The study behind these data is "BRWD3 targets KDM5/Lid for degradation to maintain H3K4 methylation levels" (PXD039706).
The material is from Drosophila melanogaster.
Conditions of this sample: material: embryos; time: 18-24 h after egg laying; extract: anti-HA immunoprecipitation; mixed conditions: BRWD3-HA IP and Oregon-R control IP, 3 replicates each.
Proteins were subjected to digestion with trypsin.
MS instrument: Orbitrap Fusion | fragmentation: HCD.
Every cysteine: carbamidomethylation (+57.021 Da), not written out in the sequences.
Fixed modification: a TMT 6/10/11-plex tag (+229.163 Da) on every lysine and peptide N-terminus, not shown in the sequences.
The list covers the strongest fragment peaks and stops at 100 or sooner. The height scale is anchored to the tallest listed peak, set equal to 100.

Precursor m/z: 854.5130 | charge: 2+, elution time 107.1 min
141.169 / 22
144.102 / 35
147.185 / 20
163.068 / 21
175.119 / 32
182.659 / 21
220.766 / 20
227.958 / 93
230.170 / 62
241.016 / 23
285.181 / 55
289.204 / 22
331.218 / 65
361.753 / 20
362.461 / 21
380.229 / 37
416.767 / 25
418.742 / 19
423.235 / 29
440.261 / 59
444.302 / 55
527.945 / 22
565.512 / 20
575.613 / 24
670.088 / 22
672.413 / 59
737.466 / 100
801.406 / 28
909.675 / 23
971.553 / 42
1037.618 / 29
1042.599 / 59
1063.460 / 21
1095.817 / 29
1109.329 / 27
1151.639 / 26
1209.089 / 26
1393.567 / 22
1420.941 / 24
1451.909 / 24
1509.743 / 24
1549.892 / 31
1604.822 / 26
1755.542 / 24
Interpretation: TLIDALDAILPPAR, confident, 99%
Modifications: only the fixed ones
Formula: C75[13C]4H135N18[15N]O22
Monoisotopic mass: 1707.0134 Da
Precursor error: -1.1 ppm
Intensity explained: 40%
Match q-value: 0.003
From protein: Elongation factor 1-alpha 1 (eEF1alpha1, P08736)
Organism: Drosophila melanogaster
Order taken from the database: A5-D7, P11-A13
Annotation:
| m/z | ion |
|---|---|
| 737.466 | y7 |
| 331.218 | b1 |
| 230.170 | intact tag |
| 672.413 | b4 |
| 1042.599 | b8 |
| 440.261 | y4 |
| 444.302 | b2 |
| 971.553 | b7 |
| 175.119 | y1 |
| 423.235 | y4-17 |
| 1151.639 | y11 |